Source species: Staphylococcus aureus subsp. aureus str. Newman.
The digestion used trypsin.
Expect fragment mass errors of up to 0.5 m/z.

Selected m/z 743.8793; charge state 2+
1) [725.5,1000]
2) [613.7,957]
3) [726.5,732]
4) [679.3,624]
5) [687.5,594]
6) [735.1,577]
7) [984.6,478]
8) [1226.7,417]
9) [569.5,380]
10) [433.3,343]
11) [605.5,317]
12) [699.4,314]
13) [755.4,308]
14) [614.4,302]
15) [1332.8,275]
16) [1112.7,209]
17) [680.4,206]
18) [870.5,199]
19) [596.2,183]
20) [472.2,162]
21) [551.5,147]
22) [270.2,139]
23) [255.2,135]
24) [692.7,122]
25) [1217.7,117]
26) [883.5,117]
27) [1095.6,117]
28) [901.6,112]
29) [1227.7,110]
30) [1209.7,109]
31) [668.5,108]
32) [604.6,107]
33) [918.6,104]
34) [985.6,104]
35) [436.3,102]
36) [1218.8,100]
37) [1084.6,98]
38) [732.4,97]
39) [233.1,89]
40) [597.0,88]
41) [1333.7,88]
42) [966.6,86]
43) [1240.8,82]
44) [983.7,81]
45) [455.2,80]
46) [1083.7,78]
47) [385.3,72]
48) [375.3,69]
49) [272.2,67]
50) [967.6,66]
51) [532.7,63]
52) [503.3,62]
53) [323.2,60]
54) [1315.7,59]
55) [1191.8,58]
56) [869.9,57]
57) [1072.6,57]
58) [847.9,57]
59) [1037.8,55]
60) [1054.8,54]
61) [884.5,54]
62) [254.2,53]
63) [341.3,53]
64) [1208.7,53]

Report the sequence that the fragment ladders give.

The neutral mass calculated from the precursor m/z 743.8793 and charge 2+ is 1485.744 Da.

y series, read from the C-terminus, starting from water plus a proton (19.018):
y2 270.2: +251.2 = a gap (could be H + N, in either order)
y3 433.3: +163.1 = Y
y(n) 569.5: +136.2 = a gap of unknown composition
y(n) 668.5: +99.0 = V
y(n) 755.4: +86.9 = S
y(n) 870.5: +115.1 = D
y(n) 984.6: +114.1 = N
y(n) 1112.7: +128.1 = K/Q
y(n) 1226.7: +114.0 = N
Beyond the last y ion, up to the whole peptide (MH+): 260.1 = a gap (could be E + M, or F + L/I, or L/I + M(+15.99), or P + Y, in either order)

Reading the b ions from the N-terminus, with a proton (1.007) as the start:
b(n) 375.3: +374.3 = a gap of unknown composition
b(n) 503.3: +128.0 = K/Q
b(n) 732.4: +229.1 = a gap (could be D + N, or K/Q + T, in either order)
b(n) 918.6: +186.2 = a gap (could be W, or A + D, or E + G, or S + V, in either order)
b(n) 1054.8: +136.2 = a gap of unknown composition
b(n) 1217.7: +162.9 = Y
b(n) 1332.8: +115.1 = D
Last b -> MH+ - H2O (whole peptide): 135.9 = a gap of unknown composition

These singly charged ions give only part of the sequence: <260.1>N(K/Q)NDSV<136.2>YD<135.9>.

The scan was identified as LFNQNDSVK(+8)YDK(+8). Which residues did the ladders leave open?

LF weighs 260.152, for the gap of 260.1.
K(+8) weighs 136.109, for the gap of 136.2.
K(+8) weighs 136.109, for the gap of 135.9.
Calculated mass 1485.743 Da; observed 1485.744 Da.

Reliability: 0.99
Assigned peaks:
| m/z | ion |
|---|---|
| 613.7 | y10++ |
| 687.5 | y11++ |
| 735.1 | p-H2O++ |
| 984.6 | y8 |
| 1226.7 | y10 |
| 569.5 | y4 |
| 433.3 | y3 |
| 755.4 | y6 |
| 1332.8 | b11 |
| 1112.7 | y9 |
| 870.5 | y7 |
| 270.2 | y2 |
| 1217.7 | b10 |
| 1095.6 | y9-NH3 |
| 901.6 | b8-NH3 |
| 1227.7 | y10 M+1 |
| 1209.7 | y10-NH3 |
| 668.5 | y5 |
| 918.6 | b8 |
| 985.6 | y8 M+1 |
| 1218.8 | b10 M+1 |
| 732.4 | b6 |
| 1333.7 | b11 M+1 |
| 966.6 | y8-H2O |
| 375.3 | b3 |
| 503.3 | b4 |
| 1315.7 | b11-NH3 |
| 1054.8 | b9 |
| 1208.7 | y10-H2O |